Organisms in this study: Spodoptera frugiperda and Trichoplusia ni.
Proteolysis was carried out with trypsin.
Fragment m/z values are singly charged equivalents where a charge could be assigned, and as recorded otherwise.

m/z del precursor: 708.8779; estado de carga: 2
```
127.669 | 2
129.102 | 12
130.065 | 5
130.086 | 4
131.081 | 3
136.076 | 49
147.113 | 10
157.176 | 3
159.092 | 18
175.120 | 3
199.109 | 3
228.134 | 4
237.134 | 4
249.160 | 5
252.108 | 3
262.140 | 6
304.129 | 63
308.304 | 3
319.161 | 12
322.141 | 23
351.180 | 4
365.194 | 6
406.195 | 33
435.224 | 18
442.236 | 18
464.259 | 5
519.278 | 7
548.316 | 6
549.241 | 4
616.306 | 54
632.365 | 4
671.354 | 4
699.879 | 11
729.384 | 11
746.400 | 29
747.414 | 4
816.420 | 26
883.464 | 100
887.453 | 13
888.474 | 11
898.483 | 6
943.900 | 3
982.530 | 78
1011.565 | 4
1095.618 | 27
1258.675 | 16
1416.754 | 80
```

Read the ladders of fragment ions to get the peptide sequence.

The neutral mass calculated from the precursor m/z 708.8779 and charge 2+ is 1415.741 Da.

y ladder, starting at 19.018 for water plus a proton, read from the C-terminus:
y1 147.113: +128.095 = K
y2 262.140: +115.027 = D
y3 319.161: +57.021 = G
y4 406.195: +87.034 = S
y5 519.278: +113.083 = L/I
y6 632.365: +113.087 = L/I
y7 746.400: +114.035 = N
y8 883.464: +137.064 = H
y9 982.530: +99.066 = V
y10 1095.618: +113.088 = L/I
y11 1258.675: +163.057 = Y
Whole peptide (MH+) minus the last y ion: 158.07 = possibly A + S, or G + T

b series (read from the N-terminus; start 1.007, a proton):
b? 322.141: +321.134 = an unassigned stretch
b? 435.224: +113.083 = L/I
b? 671.354: +236.130 = possibly H + V
b? 898.483: +227.129 = possibly A + R, or L/I + N, or Q + V
b? 1011.565: +113.082 = L/I

That gives [gap 158.07]YLVHNLLSGDK; these steps do not settle the rest. I and L are not distinguished.

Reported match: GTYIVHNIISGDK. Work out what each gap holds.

158.07 = GT (calculated 158.069)
Peptide mass: 1415.741 Da (calculated).

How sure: 0.99
Fragment annotation: 147.113 -> y1+ | 262.140 -> y2+ | 319.161 -> y3+ | 406.195 -> y4+ | 519.278 -> y5+ | 632.365 -> y6+ | 746.400 -> y7+ | 883.464 -> y8+ | 442.236 -> y8++ | 982.530 -> y9+ | 1095.618 -> y10+ | 548.316 -> y10++ | 1258.675 -> y11+ | 322.141 -> b3+ | 435.224 -> b4+ | 671.354 -> b6+ | 898.483 -> b8+ | 1011.565 -> b9+ | 129.102 -> y1-H2O+ | 130.086 -> y1-NH3+ | 729.384 -> y7-NH3+ | 365.194 -> y7-NH3++ | 304.129 -> b3-H2O+ | 131.081 -> a2+ | 699.879 -> prec-H2O++ | 1416.754 -> prec+ | 228.134 -> int(NI) | 237.134 -> int(VH) | 252.108 -> int(HN) | 351.180 -> int(VHN) | 464.259 -> int(IVHN) | 136.076 -> immonium Y